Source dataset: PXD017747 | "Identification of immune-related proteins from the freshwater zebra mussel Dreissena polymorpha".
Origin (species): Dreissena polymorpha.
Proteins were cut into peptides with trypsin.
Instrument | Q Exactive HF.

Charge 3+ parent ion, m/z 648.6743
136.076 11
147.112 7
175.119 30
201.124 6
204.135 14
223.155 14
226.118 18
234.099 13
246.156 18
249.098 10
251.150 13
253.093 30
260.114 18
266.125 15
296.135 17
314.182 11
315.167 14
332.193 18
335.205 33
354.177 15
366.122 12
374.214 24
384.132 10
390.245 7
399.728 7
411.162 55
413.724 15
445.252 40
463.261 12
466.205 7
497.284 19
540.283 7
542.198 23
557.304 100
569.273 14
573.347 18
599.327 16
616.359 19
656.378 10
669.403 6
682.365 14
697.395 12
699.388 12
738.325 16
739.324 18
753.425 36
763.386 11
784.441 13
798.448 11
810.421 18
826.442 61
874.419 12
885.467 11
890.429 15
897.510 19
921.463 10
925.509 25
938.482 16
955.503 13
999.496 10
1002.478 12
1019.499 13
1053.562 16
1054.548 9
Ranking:
1) RKPDSIEVQQM[+15.9949]K[+43.0058]AQAR: 90%
Mods: oxidation on M11 and carbamylation on K12 | Formula: C79H138N28O27S | Theoretical neutral mass: 1943.0007 Da | Intensity explained: 37% | Protein match: FERM domain-containing protein (DPMN_055454, A0A9D4CQT9) | Protein's organism: Dreissena polymorpha | Stretches of unproven order: R1-D4, S5-I6
Interpreted peaks:
- y1, 175.12
- y2, 246.16
- y3, 374.21
- b7²⁺, 413.72
- y4, 445.25
- b8²⁺, 463.26
- b4, 497.28
- y5-NH3, 599.33
- y5, 616.36
- a6, 669.40
- b6, 697.40
- y6-CH4SO, 699.39
- y6, 763.39
- a7, 798.45
- b7, 826.44
- y7-NH3, 874.42
- b15²⁺, 885.47
- a8, 897.51
- b8, 925.51
- y8-CH4SO, 955.50
- y8-NH3, 1002.48
- y8, 1019.50
- b9, 1053.56